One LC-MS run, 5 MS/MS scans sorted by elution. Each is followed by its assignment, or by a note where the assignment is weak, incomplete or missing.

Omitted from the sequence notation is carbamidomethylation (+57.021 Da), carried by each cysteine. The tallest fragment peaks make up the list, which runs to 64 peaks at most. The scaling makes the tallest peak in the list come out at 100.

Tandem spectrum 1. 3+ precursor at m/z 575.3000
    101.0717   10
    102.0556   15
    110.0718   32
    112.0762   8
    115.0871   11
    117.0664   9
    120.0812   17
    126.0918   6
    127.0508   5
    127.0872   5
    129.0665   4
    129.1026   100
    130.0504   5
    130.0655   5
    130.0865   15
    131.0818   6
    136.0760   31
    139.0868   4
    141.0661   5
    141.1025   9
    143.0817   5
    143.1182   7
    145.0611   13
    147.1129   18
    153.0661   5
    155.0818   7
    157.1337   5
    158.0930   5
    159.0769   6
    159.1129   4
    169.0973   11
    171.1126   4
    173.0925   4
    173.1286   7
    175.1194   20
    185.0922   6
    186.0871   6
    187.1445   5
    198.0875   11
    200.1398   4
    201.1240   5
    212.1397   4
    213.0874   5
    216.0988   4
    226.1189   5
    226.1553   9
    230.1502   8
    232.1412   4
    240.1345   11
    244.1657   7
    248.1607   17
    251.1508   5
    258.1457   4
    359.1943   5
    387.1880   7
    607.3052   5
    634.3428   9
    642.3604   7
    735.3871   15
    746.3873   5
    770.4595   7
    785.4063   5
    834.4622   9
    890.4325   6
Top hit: GSANTETTKVTGSLETK
Confidence: 0.90
Species: Homo sapiens
What each peak is:
m/z 102.06: imm(E)
m/z 117.07: a2
m/z 127.05: b2-H2O
m/z 129.10: y1-H2O
m/z 130.09: y1-NH3
m/z 145.06: b2
m/z 147.11: y1
m/z 198.09: b3-H2O
m/z 216.10: b3
m/z 230.15: y2-H2O
m/z 240.13: int VTG-H2O
m/z 248.16: y2
m/z 258.15: int VTG
m/z 359.19: y3-H2O
m/z 387.19: int GSLE
m/z 634.34: y6
m/z 735.39: y7
m/z 746.39: y14-NH3 2+
m/z 834.46: y8
m/z 890.43: b9

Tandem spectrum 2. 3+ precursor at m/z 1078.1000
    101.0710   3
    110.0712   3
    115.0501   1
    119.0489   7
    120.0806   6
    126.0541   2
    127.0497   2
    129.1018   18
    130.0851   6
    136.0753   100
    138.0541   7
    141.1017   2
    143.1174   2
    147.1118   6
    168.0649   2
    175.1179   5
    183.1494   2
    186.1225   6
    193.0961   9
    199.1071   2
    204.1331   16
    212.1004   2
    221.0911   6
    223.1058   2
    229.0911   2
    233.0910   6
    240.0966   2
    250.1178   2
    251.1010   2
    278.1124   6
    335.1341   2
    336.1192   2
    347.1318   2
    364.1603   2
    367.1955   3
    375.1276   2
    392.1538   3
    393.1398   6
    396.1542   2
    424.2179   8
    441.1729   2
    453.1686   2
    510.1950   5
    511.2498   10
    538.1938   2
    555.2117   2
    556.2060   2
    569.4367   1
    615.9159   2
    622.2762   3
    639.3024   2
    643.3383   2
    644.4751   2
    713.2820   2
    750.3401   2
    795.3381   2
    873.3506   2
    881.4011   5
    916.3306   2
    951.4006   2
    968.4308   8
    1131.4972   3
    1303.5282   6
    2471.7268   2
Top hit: GGYGGYDYTGYNNYYGYGDYSNQQSGYGK selected as M+1
Confidence: 0.65
Other candidates: GGYGGYDYTGYNN[Deamidated]YYGYGDYSNQQSGYGK [0.10]; GGYGGYDYTGYN[Deamidated]NYYGYGDYSNQQSGYGK [0.10]
Species: Homo sapiens
What each peak is (top candidate):
m/z 101.07: imm(Q)
m/z 115.05: b2
m/z 129.10: y1-H2O
m/z 130.09: y1-NH3
m/z 136.08: imm(Y)
m/z 147.11: y1
m/z 186.12: y2-H2O
m/z 193.10: int GY-CO
m/z 204.13: y2
m/z 221.09: int GY
m/z 223.11: int YS-CO
m/z 229.09: int NN
m/z 233.09: int YS-H2O
m/z 250.12: a3
m/z 251.10: int YS
m/z 278.11: b3
m/z 335.13: b4
m/z 336.12: int GYD
m/z 364.16: a5
m/z 367.20: y3
m/z 392.15: b5
m/z 393.14: int GGYD
m/z 424.22: y4
m/z 441.17: int NYY
m/z 511.25: y5
m/z 555.21: b6
m/z 622.28: y6-NH3
m/z 639.30: y6
m/z 750.34: y7-NH3
m/z 881.40: y8
m/z 916.33: b9-H2O
m/z 951.40: y9-NH3
m/z 968.43: y9
m/z 1131.50: y10
m/z 1303.53: y12

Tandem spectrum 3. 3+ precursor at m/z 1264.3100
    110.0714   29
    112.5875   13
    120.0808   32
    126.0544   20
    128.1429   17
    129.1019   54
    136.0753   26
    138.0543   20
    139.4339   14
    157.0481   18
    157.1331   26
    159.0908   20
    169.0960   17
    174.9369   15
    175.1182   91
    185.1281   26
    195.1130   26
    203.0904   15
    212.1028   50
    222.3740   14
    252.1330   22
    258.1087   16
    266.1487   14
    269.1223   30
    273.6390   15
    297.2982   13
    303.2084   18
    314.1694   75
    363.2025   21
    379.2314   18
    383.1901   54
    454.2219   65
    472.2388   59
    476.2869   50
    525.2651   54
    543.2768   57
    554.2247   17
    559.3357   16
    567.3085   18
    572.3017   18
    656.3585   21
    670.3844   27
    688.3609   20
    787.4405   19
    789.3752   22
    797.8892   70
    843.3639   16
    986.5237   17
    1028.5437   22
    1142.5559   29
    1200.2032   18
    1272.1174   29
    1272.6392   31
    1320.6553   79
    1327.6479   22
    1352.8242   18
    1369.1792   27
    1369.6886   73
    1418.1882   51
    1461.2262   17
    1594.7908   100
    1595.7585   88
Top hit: ASALEALEGGGPPPPPALPTWSVPNGPSPEEVEQQKR selected as M+1
Confidence: 0.85
Other candidates: ASALEALEGGGPPPPPALPTWSVPN[Deamidated]GPSPEEVEQQKR [0.05]
Either deamidation, or the instrument picked a heavier isotope.
Species: Homo sapiens
What each peak is (top candidate):
m/z 159.09: imm(W)
m/z 175.12: y1
m/z 212.10: b3-H2O
m/z 252.13: int GPP
m/z 266.15: int PPA
m/z 269.12: int PNG
m/z 303.21: y2
m/z 314.17: int ALE
m/z 363.20: int PPPA
m/z 379.23: int PPAL
m/z 454.22: b5-H2O
m/z 472.24: b5
m/z 476.29: int PPPAL
m/z 525.27: b6-H2O
m/z 543.28: b6
m/z 559.34: y4
m/z 656.36: b7
m/z 688.36: y5
m/z 787.44: y6
m/z 789.38: y14-NH3 2+
m/z 797.89: y14 2+
m/z 1320.66: y24 2+
m/z 1369.18: y25 2+
m/z 1369.69: y25 2+ 13C
m/z 1594.79: y14

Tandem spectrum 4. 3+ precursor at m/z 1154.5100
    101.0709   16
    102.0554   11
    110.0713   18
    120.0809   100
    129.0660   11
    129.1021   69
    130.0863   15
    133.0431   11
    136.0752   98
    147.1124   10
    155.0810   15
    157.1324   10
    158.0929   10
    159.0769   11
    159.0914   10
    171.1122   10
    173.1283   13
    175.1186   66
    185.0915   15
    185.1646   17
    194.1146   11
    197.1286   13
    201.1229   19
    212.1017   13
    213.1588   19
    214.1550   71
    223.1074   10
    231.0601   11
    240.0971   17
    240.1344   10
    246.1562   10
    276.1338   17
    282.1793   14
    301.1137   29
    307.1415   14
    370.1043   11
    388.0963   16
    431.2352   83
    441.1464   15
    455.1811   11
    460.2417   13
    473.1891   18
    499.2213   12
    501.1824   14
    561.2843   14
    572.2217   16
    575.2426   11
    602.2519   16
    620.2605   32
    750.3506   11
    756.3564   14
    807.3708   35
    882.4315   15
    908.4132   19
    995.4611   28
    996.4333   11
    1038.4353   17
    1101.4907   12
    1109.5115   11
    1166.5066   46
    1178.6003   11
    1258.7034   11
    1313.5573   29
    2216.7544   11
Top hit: GAGDTAFPGTGGFSATFDYQQAFGNSTGGFDGQAR selected as M+1
Confidence: 0.90
Species: Homo sapiens
What each peak is:
m/z 101.07: a2
m/z 120.08: imm(F)
m/z 129.07: b2
m/z 136.08: imm(Y)
m/z 155.08: int PG
m/z 158.09: a3
m/z 159.08: int GT
m/z 175.12: y1
m/z 246.16: y2
m/z 276.13: int AFG
m/z 301.11: b4
m/z 431.24: y4
m/z 455.18: b6-H2O
m/z 575.24: y12-NH3 2+
m/z 602.25: b7-H2O
m/z 620.26: b7
m/z 750.35: y7
m/z 807.37: y8
m/z 908.41: y9
m/z 995.46: y10
m/z 1109.51: y11
m/z 1166.51: y12

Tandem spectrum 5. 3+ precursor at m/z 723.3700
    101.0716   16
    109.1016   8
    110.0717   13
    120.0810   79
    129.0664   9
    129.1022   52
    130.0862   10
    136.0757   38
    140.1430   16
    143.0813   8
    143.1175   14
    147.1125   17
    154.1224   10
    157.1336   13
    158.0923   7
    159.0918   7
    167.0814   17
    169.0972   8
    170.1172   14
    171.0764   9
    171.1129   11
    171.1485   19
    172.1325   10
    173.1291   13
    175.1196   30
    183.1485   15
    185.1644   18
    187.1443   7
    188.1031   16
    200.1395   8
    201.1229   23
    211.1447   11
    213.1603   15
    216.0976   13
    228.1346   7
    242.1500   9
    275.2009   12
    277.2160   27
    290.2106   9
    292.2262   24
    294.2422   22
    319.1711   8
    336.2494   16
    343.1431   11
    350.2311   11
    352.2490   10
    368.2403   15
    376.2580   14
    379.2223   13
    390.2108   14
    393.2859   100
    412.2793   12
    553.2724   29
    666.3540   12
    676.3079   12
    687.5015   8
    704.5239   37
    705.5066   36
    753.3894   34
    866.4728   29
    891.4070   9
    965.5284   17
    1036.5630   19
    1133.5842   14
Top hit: [Carbamyl]-NTPAMYVAIQAVLSLYASGR
Confidence: 0.90
What each peak is:
m/z 101.07: imm(Q)
m/z 136.08: imm(Y)
m/z 158.09: y1-NH3
m/z 175.12: y1
m/z 216.10: int ASG
m/z 319.17: y3
m/z 390.21: y4
m/z 553.27: y5
m/z 666.35: y6
m/z 753.39: y7
m/z 866.47: y8
m/z 891.41: b8
m/z 965.53: y9
m/z 1036.56: y10

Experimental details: The biological source of the sample is Homo sapiens. Recorded for this sample: material: peripheral blood mononuclear cells; treatment: inflammatory stimulation plus dexamethasone; extract: nuclear proteins; method: Q Exactive LC-MS/MS. The fragmentation method was HCD.